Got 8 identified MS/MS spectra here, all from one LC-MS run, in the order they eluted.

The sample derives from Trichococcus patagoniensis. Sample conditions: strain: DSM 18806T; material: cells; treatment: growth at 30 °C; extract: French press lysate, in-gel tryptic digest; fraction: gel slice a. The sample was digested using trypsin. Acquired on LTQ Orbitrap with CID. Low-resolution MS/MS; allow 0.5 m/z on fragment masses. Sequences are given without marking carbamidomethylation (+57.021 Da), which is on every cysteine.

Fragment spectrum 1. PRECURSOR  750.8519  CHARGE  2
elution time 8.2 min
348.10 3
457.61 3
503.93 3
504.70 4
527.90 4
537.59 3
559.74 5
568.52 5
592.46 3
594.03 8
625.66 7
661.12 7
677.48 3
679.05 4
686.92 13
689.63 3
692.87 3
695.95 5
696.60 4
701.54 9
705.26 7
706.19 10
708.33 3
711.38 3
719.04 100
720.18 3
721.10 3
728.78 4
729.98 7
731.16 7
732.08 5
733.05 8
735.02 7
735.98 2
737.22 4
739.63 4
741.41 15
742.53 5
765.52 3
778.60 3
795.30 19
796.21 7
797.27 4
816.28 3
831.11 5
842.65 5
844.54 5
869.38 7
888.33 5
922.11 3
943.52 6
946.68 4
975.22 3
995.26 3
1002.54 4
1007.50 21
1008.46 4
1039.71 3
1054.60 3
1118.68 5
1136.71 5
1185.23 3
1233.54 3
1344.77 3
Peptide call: IHDQPDPTKM(+15.99)M(+15.99)R
How sure: high
Error: +2.1 ppm
Bond coverage: 2 of 11
Order taken from the database: I1-Q4, P5-D6, P7-R12
Identified fragments: y6 = 795.30 | y8 = 1007.50 | b6 = 706.19 | y10-NH3 = 1233.54 | b3-H2O = 348.10 | p-H2O(2+) = 741.41 | y6 iso1 = 796.21 | y8 iso1 = 1008.46

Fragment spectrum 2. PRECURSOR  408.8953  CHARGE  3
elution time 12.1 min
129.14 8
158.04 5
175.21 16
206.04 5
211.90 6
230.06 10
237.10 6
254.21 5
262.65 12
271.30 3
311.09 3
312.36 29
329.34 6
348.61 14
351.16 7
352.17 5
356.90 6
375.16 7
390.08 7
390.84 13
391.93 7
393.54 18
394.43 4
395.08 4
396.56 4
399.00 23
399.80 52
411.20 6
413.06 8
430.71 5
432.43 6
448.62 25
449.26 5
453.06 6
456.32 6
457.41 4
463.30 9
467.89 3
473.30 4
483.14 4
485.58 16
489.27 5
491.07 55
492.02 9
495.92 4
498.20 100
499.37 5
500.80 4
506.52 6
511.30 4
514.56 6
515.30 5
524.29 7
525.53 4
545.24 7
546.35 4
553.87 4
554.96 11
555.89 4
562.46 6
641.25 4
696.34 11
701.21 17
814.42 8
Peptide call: TKVAEGDIVHR
How sure: very high
Error: +1.5 ppm
Bond coverage: 7 of 10
Order taken from the database: V3-A4, G6-D7, V9-H10
Identified fragments: y1 = 175.21 | y3 = 411.20 | y4 = 524.29 | y4(2+) = 262.65 | y6 = 696.34 | y6(2+) = 348.61 | y7(2+) = 413.06 | y9(2+) = 498.20 | y10(2+) = 562.46 | b2 = 230.06 | b7 = 701.21 | b8 = 814.42

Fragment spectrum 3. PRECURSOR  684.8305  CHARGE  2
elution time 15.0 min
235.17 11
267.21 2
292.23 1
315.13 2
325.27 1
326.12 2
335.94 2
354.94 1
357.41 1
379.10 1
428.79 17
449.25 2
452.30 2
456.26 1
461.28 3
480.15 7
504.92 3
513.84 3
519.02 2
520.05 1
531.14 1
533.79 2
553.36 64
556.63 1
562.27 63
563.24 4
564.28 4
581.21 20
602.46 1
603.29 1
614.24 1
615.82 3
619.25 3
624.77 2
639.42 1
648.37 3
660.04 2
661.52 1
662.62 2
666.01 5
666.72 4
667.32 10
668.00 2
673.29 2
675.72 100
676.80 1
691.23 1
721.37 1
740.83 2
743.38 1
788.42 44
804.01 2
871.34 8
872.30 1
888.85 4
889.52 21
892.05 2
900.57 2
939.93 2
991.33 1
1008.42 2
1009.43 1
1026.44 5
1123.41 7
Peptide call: MNPHTPMVTGQR
How sure: very high
Error: +1.9 ppm
Bond coverage: 6 of 11
Order taken from the database: P6-V8, T9-R12
Identified fragments: y4 = 461.28 | y7 = 788.42 | y8 = 889.52 | y9 = 1026.44 | y9(2+) = 513.84 | y10 = 1123.41 | y10(2+) = 562.27 | y11(2+) = 619.25 | b4 = 480.15 | b5 = 581.21 | y8-H2O = 871.34 | y9-H2O = 1008.42 | y10-H2O(2+) or a5 = 553.36 | p-H2O(2+) = 675.72 | y8-H2O iso1 = 872.30

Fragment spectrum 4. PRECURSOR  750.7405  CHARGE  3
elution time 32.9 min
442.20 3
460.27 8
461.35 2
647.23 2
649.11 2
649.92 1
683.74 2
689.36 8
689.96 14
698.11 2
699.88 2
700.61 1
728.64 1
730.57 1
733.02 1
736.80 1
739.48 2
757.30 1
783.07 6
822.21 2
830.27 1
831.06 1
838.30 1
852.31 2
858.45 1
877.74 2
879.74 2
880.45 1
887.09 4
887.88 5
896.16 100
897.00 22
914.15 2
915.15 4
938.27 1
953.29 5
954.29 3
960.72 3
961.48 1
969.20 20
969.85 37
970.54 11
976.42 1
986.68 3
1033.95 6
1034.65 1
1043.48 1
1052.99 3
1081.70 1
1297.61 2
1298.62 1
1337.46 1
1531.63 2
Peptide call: ALKFPEAPVSEKTGSVADYIK
How sure: very high
Error: +2.4 ppm
Bond coverage: 7 of 20
Order taken from the database: A1-L2, P5-E6, A7-T13, G14-D18, Y19-I20
Identified fragments: y8 = 852.31 | y15(2+) = 783.07 | y17(2+) = 896.16 | y18(2+) = 969.85 | y19(2+) = 1033.95 | y19(3+) = 689.36 | b4 = 460.27 | b18(2+) = 914.15 | b20(2+) = 1052.99 | y13-H2O(2+) = 689.96 | b4-H2O = 442.20 | b4 iso1 = 461.35

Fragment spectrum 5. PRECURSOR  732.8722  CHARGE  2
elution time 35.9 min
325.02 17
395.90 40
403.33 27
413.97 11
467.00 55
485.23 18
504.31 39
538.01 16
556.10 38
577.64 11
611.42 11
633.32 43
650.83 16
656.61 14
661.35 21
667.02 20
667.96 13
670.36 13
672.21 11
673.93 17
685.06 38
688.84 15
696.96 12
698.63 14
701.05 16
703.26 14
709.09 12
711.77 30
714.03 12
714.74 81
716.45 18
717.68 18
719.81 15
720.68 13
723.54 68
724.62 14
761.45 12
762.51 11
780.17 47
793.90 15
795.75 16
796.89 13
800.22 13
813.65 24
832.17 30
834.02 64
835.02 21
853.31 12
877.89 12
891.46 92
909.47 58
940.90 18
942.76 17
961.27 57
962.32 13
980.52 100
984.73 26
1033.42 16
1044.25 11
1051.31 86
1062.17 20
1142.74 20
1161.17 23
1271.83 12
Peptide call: AAASLAAEFETVER
How sure: very high
Error: +2.9 ppm
Bond coverage: 7 of 13
Order taken from the database: A1-L5, V12-R14
Identified fragments: y4 = 504.31 | y5 = 633.32 | y6 = 780.17 | y7 = 909.47 | y8 = 980.52 | y9 = 1051.31 | b5 = 413.97 | b6 = 485.23 | b7 = 556.10 | b8 = 685.06 | b9 = 832.17 | b10 = 961.27 | b11 = 1062.17 | b5-H2O = 395.90 | b6-H2O = 467.00 | b7-H2O = 538.01 | b8-H2O = 667.02 | b11-H2O = 1044.25 | p-H2O(2+) = 723.54 | b10 iso1 = 962.32

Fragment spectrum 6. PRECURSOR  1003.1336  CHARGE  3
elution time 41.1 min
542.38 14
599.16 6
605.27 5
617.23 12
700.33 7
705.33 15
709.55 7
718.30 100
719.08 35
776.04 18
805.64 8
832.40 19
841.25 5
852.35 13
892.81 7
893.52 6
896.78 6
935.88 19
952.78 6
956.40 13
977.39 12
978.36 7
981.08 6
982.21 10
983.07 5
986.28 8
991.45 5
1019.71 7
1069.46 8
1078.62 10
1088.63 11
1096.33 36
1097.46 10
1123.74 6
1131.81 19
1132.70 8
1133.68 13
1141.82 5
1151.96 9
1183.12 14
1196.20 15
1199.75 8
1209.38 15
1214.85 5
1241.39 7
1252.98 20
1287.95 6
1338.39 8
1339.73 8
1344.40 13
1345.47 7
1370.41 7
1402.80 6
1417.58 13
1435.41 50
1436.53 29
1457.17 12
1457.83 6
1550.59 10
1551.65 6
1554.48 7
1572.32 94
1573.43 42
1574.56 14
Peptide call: MAETALKSYGYELDPELDEFYTEHR
How sure: very high
Error: +6.5 ppm
Bond coverage: 16 of 24
Order taken from the database: M1-A2, Y9-Y11, P15-E16, D18-E19, T22-R25
Identified fragments: y4 = 542.38 | y5 = 705.33 | y6 = 852.35 | y8 = 1096.33 | y9 = 1209.38 | y9(2+) = 605.27 | y11 = 1435.41 | y11(2+) = 718.30 | y12 = 1550.59 | y12(2+) = 776.04 | y14(2+) = 896.78 | y17(2+) = 1088.63 | y18(2+) = 1131.81 | y19(2+) = 1196.20 | y20(2+) = 1252.98 | y21(2+) = 1287.95 | y22(3+) = 892.81 | y23(3+) = 935.88 | b6 = 617.23 | b12 = 1344.40 | b17(2+) = 956.40 | b19(2+) = 1078.62 | b20(2+) = 1151.96 | b6-H2O = 599.16 | b9-H2O = 977.39 | b19-H2O(2+) = 1069.46 | b8 or y13(2+) = 832.40 | y11-H2O or b24(2+) = 1417.58 | y8 iso1 = 1097.46 | b12 iso1 = 1345.47 | y11 iso1 = 1436.53 | y12 iso1 = 1551.65

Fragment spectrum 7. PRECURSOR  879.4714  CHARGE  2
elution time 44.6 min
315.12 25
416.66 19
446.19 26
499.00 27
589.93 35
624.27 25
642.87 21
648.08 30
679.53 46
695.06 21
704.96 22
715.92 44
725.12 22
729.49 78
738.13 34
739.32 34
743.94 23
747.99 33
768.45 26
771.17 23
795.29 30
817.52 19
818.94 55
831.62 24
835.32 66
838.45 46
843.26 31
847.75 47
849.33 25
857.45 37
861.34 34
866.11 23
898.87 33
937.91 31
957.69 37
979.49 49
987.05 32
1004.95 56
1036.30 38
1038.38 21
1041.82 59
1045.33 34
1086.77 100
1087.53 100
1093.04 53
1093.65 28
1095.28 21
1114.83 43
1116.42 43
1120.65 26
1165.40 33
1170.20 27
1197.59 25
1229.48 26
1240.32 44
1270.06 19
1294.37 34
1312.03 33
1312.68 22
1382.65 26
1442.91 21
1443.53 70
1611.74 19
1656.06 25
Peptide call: SQTVLLEIGLEEMPAK
How sure: very high
Error: +0.1 ppm
Bond coverage: 6 of 15
Order taken from the database: S1-L5, E7-G9, L10-E12, P14-A15
Identified fragments: y3 = 315.12 | y4 = 446.19 | y7 = 817.52 | y10 = 1116.42 | y11 = 1229.48 | b12 = 1312.68 | b15 = 1611.74 | b6-H2O = 624.27

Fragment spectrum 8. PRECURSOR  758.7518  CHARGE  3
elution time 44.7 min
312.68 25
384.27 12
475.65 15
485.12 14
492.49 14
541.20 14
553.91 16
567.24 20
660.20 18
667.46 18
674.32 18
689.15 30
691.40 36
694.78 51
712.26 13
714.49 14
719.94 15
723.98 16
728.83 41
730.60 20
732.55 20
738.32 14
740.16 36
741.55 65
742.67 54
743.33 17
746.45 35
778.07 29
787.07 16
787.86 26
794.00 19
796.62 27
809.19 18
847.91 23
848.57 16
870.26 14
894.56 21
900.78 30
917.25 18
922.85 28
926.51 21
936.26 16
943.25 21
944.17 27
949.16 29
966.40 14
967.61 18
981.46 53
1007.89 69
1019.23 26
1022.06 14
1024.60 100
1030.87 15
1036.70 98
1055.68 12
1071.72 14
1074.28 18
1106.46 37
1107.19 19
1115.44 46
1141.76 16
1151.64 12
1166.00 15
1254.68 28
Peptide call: AIQKEIEDKLSEEMLSGLIK
How sure: high
Error: +6.5 ppm
Bond coverage: 6 of 19
Order taken from the database: A1-Q3, K4-I6, E7-D8, K9-L10, S11-S16, G17-L18, I19-K20
Identified fragments: y10 = 1106.46 | y10(2+) = 553.91 | y12(2+) = 674.32 | y14(2+) = 796.62 | y17(2+) = 981.46 | b16(2+) = 922.85 | b18(2+) = 1007.89 | b9 or b19-H2O(2+) = 1055.68